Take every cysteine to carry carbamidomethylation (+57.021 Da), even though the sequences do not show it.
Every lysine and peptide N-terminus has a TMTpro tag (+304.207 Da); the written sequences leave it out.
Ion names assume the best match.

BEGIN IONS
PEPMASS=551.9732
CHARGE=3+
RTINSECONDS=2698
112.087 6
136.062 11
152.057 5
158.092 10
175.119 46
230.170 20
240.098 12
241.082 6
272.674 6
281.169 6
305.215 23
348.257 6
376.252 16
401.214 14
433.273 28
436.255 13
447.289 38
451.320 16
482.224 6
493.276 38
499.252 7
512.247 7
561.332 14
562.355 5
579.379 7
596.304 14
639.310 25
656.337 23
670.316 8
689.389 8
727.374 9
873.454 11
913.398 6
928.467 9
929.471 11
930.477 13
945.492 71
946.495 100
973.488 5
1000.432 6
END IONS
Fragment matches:
ion	m/z
b5	946.495
b1	433.273
intact tag	305.215
y1	451.320
b2	561.332
b5-NH3	929.471
b3	689.389
y2	579.379
y2-NH3	562.355
Proposed sequence: QQQQEEQK
Chance of being right: 99%
Molecular formula: C57[13C]14H118N16[15N]4O24
Monoisotopic mass: 1652.8979 Da
Precursor mass error: -0.1 ppm
Explained intensity: 31%
Bond coverage: 6 of 7
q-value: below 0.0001
Taxon: Homo sapiens
Observed mass: 1652.898 Da
Order taken from the database: Q4-E5

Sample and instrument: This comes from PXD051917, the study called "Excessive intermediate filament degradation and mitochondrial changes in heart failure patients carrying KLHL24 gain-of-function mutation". organism=Homo sapiens. Enzyme: trypsin. Recorded with HCD fragmentation (instrument: Orbitrap Exploris 480).